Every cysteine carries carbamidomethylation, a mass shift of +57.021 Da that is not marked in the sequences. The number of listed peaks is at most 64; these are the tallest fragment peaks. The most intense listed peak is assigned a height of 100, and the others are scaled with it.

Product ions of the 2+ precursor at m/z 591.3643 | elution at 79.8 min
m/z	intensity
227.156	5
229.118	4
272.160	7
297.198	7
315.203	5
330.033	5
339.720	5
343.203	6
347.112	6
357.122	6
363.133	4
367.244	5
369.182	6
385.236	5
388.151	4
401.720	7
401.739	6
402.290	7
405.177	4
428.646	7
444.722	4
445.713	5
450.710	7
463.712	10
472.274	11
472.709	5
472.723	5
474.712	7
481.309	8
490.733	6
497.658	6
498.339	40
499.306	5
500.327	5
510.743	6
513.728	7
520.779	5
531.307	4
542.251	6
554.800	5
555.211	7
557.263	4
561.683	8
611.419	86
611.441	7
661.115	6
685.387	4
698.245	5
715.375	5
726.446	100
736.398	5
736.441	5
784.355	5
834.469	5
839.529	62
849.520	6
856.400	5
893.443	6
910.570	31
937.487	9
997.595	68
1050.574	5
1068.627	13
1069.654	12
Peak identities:
| m/z | ion |
|---|---|
| 229.118 | int LD |
| 272.160 | b3 |
| 315.203 | a4 |
| 343.203 | b4 |
| 481.309 | y4-NH3 |
| 498.339 | y4 |
| 499.306 | y9^2 |
| 611.419 | y5 |
| 726.446 | y6 |
| 839.529 | y7 |
| 910.570 | y8 |
| 997.595 | y9 |
| 1068.627 | y10 |
Possible sequences:
1) LASALDLPLLR (prob. 99%)
Mods: none; Precursor mass error: -3.3 ppm; Explained intensity: 59%; Bonds covered: 7 of 10; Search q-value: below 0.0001; Protein: WASH complex subunit 5 (WASHC5, A0A3Q1MD22); Measured neutral mass: 1180.714 Da; Stretches of unproven order: P8-R11

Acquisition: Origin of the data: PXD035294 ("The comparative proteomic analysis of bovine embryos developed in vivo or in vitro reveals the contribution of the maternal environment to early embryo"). The sample is from Bos taurus. The protease here was trypsin. Acquired on timsTOF.